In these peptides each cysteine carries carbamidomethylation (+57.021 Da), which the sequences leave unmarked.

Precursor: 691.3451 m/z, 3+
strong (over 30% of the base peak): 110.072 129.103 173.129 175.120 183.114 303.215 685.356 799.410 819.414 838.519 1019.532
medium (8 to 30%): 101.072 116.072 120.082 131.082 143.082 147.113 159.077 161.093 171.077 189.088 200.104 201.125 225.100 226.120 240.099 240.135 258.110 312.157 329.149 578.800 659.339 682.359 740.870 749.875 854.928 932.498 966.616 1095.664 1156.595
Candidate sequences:
#1 TSSAQVEGGVHSLHSYEKR (prob. 99%)
Modifications: none; Theoretical neutral mass: 2071.0083 Da; Error: +2.5 ppm; Share of listed intensity explained: 72%; Backbone bonds with an ion: 11 of 18; Observed mass: 2071.013 Da; Order not shown by the fragments: T1-S2, S3-Q5, G8-V10, S15-E17
Peak labels: Q immonium (101.072), H immonium (110.072), internal-SA-CO (131.082), internal-SA (159.077), a2 (161.093), b2-H2O (171.077), internal-SL-CO (173.129), y1 (175.120), internal-SL-H2O (183.114), b2 (189.088), internal-AQ (200.104), internal-SL (201.125), internal-HS (225.100), b3-H2O (258.110), y2 (303.215), b4-H2O (329.149), y9(2+) (578.800), y5 (682.359), y12(2+) (685.356), y13-H2O(2+) (740.870), y13(2+) (749.875), y14(2+) (799.410), y6 (819.414), y15-NH3(2+) (854.928), y7 (932.498), y8 (1019.532), y9 (1156.595)

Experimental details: Sample from Homo sapiens. Shotgun proteomics response profiling of colon carcinoma cell lines treated with anticancer metallodrugs, to infer global mechanisms of action by functional protein groups. This subset holds cytoplasmic proteome runs of SW480 cells treated with the ruthenium-containing drug KP1537, in three replicates with two injections each. Sample details: strain: SW480; material: colon carcinoma cells; treatment: KP1537; extract: cytoplasmic fraction; method: shotgun LC-MS/MS, Q Exactive. The peptides come from proteins digested with trypsin. The data were collected using HCD fragmentation.